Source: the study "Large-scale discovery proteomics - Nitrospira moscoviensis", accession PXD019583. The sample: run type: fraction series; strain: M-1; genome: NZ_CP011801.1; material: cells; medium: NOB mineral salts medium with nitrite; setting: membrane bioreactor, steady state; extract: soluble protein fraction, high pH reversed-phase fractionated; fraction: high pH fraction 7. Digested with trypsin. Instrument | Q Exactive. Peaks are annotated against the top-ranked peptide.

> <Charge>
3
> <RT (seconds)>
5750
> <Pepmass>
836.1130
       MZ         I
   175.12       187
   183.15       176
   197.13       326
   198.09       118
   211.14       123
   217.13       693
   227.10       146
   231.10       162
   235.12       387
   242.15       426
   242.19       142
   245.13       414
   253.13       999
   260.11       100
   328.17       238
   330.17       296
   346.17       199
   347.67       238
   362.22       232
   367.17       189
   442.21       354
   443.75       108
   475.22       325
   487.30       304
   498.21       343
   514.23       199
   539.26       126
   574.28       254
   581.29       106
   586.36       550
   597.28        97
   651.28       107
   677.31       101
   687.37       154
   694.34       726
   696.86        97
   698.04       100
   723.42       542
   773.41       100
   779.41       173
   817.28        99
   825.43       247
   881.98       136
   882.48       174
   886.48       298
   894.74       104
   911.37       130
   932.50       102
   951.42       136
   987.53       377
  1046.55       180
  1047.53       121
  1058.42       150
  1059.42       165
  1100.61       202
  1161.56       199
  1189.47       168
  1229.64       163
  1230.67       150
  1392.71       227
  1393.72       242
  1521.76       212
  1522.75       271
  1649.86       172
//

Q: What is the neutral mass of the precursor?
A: Mass (neutral) 2505.317 Da, computed as (m/z − 1.00728) × 3.

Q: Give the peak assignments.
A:
y(1) +R 175.12
y(4) +QLA 487.30
y(5) +V 586.36
y(6) +H 723.42
y(6)++ 362.22
y(7) +Y 886.48
y(7)++ 443.75
y(8) +T 987.53
y(9) +L 1100.61
y(10) +E 1229.64
y(11) +Y 1392.71
y(11)++ 696.86
y(12) +E 1521.76
y(13) +K 1649.86
y(13)++ 825.43
y(14)++ +L 881.98
y(17)++ +TEV 1046.55
y(19)+++ +PF 779.41
int PFT-H2O 328.17
int TEV 330.17
int PFT 346.17
int PFTE 475.22
int PFTEV 574.28
y(14)++ 13C 882.48
y(11) 13C 1393.72
y(12) 13C 1522.75

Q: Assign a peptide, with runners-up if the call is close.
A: GIPFTEVLKEYELTYHVQLAR, 99%